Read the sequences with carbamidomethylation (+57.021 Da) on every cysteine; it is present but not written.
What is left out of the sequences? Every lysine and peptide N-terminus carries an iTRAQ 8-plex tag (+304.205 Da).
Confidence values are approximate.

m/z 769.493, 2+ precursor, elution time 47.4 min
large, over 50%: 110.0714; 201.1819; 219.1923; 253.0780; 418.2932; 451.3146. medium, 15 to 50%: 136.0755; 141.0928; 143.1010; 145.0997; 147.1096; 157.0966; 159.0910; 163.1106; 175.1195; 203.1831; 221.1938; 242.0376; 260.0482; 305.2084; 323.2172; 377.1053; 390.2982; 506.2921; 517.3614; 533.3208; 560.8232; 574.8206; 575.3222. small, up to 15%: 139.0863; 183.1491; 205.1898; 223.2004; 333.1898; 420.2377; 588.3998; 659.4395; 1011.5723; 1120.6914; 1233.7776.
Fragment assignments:
* 305.2084 = whole tag
* 390.2982 = a1
* 418.2932 = b1
* 451.3146 = y1
* 517.3614 = b2
* 588.3998 = b3
* 659.4395 = b4
* 1120.6914 = y8
Matches:
1) IVAAVDTIK, very strong
Mods: only the fixed ones
Calculated monoisotopic mass: 1536.9701 Da
Share of listed intensity explained: 24%
Bond coverage: 5 of 8
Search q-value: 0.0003
Source protein: Phosphoglycerate kinase (C7M84_020149, A0A423SCY3)
Residues: 39-47
Residues whose order the peaks leave open: V5-I8

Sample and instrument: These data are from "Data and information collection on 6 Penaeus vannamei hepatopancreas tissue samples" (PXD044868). The sample derives from Penaeus vannamei. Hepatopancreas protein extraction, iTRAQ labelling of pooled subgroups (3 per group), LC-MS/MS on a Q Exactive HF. Sample conditions: material: hepatopancreas; treatment: white spot syndrome virus infection; time: 12 h post infection. Digested with trypsin. Acquisition was done on Q Exactive HF.